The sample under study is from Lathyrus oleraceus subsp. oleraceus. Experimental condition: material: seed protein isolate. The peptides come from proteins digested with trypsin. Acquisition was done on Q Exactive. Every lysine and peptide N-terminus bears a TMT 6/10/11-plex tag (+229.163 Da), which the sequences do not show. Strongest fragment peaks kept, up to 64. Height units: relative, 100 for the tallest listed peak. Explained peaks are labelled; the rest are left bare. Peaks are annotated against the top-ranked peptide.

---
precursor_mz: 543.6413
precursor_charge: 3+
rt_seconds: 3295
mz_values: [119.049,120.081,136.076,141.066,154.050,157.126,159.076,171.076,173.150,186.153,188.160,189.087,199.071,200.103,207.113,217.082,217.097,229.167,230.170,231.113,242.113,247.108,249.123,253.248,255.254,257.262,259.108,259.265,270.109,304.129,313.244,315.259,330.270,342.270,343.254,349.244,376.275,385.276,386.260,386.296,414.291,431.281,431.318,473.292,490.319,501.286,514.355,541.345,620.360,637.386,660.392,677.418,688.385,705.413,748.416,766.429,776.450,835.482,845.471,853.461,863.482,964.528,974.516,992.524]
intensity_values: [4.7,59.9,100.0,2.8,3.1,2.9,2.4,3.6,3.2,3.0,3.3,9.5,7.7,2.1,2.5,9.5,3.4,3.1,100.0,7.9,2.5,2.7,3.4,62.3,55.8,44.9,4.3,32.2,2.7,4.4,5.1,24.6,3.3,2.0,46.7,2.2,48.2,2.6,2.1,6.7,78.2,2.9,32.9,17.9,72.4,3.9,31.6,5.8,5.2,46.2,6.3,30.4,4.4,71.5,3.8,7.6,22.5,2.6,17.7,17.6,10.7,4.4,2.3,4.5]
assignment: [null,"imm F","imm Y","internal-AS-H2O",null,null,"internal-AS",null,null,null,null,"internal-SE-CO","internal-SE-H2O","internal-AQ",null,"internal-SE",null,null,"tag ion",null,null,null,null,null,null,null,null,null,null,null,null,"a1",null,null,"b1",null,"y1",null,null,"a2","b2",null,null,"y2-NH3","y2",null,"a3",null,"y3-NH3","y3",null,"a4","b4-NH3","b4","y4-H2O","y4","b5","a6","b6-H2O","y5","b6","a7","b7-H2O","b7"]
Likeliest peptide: IAQYASEFNK - 0.99
PTMs: only the fixed ones | Formula: C69[13C]8H119N15[15N]2O21 | Error: +2.8 ppm | Matched intensity: 73% | Bonds covered: 8 of 9 | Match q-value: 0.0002 | Source protein: thioredoxin-dependent peroxiredoxin (KIW84_072235, A0A9D4ZWX1) | Protein positions: 63-72 | Measured neutral mass: 1627.902 Da | Stretches of unproven order: Q3-Y4